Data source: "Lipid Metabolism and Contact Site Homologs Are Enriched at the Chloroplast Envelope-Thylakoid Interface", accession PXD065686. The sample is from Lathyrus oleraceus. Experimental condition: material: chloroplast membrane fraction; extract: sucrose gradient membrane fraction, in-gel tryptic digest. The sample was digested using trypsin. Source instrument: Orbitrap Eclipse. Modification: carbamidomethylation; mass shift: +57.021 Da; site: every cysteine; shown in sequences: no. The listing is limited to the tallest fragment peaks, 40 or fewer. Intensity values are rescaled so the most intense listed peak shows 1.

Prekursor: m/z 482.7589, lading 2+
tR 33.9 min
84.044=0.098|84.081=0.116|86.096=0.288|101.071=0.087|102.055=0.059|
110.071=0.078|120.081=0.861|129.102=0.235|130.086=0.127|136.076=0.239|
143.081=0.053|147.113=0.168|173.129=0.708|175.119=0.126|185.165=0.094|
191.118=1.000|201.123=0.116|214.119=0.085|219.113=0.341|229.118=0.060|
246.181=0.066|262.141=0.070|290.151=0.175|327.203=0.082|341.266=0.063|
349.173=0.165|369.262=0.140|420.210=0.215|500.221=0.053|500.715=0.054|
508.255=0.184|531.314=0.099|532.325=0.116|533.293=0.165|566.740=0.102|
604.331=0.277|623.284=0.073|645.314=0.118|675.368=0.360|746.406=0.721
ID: AFAAALASDK
P(correct): 99%
Other contenders: nothing close
Modified residues: none
Calculated monoisotopic mass: 963.5025 Da
Precursor mass error: +0.7 ppm
Intensity explained: 67%
Cleavages seen: 8 of 9
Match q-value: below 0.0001
Protein: Thioredoxin domain-containing protein (KIW84_063695, A0A9D4W8A5)
Residues: 127-136
Protein's organism: Pisum sativum
Order not shown by the fragments: A1-F2
Ions assigned:
- 84.081: K-NH3 immonium
- 86.096: L/I immonium
- 120.081: F immonium
- 129.102: y1-H2O+
- 130.086: y1-NH3+
- 143.081: internal AA
- 147.113: y1+
- 191.118: a2+
- 214.119: internal AAA
- 219.113: b2+
- 262.141: y2+
- 290.151: b3+
- 327.203: internal AAAL
- 349.173: y3+
- 420.210: y4+
- 533.293: y5+
- 604.331: y6+
- 675.368: y7+
- 746.406: y8+